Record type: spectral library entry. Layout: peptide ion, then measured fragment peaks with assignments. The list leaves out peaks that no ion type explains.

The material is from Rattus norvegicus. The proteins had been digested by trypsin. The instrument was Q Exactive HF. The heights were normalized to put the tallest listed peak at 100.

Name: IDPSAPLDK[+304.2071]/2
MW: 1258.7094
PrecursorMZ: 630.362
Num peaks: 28
141.102 2 internal AP-CO
157.097 4 internal PS-CO
167.081 16 internal PS-H2O
169.097 2 internal AP
183.149 8 internal PL-CO
185.092 11 internal PS
201.123 2 a2+
211.144 4 internal PL
213.087 1 internal DP
229.118 4 b2+
238.119 25 internal PSA-H2O
256.129 9 internal PSA
282.108 7 internal DPS-H2O
300.119 2 internal DPS
305.215 5 cleaved tag
326.171 4 b3+
371.156 2 internal DPSA
395.192 3 b4-H2O+
451.320 20 y1+
466.229 3 b5-H2O+
484.240 4 b5+
566.347 29 y2+
679.431 17 y3+
758.474 2 y4-H2O+
776.484 100 y4+
847.521 11 y5+
934.553 5 y6+
1031.606 6 y7+
How sure: firm

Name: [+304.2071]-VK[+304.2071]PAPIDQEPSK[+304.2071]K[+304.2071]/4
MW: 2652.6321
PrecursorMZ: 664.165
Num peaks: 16
305.214 51 cleaved tag
326.171 13 internal PID
376.288 22 a1+
404.283 51 b1+
451.320 38 y1+
836.586 67 b2+
976.680 31 a4+
1004.675 84 b4+
1067.707 100 y4+
1196.751 13 y5+
1214.812 14 b6+
1324.809 18 y6+
1329.840 50 b7+
1457.901 13 b8+
1586.941 18 b9+
1649.973 24 y9+
How sure: firm